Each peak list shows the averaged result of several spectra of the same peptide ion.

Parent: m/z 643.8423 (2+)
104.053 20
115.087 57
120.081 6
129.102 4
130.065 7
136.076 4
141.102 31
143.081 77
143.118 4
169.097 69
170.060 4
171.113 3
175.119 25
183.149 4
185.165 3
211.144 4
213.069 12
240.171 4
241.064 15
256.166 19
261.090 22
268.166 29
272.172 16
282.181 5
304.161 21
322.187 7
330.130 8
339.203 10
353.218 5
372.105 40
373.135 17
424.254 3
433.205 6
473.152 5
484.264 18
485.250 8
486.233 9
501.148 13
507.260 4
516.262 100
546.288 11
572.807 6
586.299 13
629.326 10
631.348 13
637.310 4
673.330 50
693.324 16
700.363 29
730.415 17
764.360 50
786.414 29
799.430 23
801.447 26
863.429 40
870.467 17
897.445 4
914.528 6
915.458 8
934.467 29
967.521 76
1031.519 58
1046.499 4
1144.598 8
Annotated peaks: y1 +R (175.119), y2 +E (304.161), y3 +E (433.205), y4 +L (546.288), y5 +M(ox) (693.324), y6 +A (764.360), y7 +V (863.429), y8 +A (934.467), y9 +P (1031.519), y9^2 (516.262), y10 +L (1144.598), y10^2 (572.807), b1 +(carb)-V (143.081), b2 +L (256.166), b3 +P (353.218), b4 +A (424.254), y5-CH4SO (629.326), y6-CH4SO (700.363), y7-CH4SO (799.430), y8-CH4SO (870.467), y9-CH4SO (967.521), y9-CH4SO^2 (484.264), y9-H2O^2 (507.260), a1 (115.087), int PA-CO (141.102), int AV-CO (143.118), int PA (169.097), int AV (171.113), int LP-CO (183.149), int LP (211.144), int PAV (268.166), int LPA (282.181), int PAVA (339.203), int PAVAM(ox) (486.233), imm(M) (104.053)
Peptide call: (carb)-VLPAVAM(ox)LEER
Confidence: almost certain
Calculated monoisotopic mass: 1285.6700 Da; Matched intensity: 71%; From protein: Phosphoglycerate kinase (pgk, P0A799); Position in protein: 374-384; Protein's organism: Escherichia coli; Order taken from the database: none

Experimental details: Origin (species): Escherichia coli. Acquired with HCD fragmentation.